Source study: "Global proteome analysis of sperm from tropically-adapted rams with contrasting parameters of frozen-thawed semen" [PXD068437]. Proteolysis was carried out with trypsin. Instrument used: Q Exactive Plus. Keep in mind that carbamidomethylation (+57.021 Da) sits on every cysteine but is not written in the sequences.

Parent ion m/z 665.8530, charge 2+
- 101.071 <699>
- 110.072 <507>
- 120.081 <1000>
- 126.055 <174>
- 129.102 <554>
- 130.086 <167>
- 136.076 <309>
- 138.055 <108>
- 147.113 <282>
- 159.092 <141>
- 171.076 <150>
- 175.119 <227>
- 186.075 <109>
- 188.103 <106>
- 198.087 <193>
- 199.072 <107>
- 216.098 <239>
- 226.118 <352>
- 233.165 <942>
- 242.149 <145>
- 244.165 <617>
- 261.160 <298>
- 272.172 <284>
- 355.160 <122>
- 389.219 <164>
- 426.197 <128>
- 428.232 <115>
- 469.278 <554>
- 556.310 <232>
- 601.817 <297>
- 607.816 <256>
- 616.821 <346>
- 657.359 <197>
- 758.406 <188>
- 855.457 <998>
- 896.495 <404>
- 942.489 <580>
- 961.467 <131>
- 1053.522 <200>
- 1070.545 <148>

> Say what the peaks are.
- immonium F, 120.08
- y(8), 855.46
- a(2), 233.17
- immonium Q, 101.07
- y(2), 244.17
- y(9), 942.49
- y(1)-H2O, 129.10
- y(4), 469.28
- int PQ, 226.12
- b(2), 261.16
- y(1), 147.11
- int QS, 216.10
- y(5), 556.31
- y(10)-NH3, 1053.52
- y(6), 657.36
- int QS-H2O, 198.09
- y(7), 758.41
- y(1)-NH3, 130.09
- b(3), 389.22
- y(10), 1070.55
- int LQ, 242.15
- y(8)^2, 428.23
- int QS-CO, 188.10

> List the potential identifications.
1. FLQSPTTSPQPK (prob. 0.99)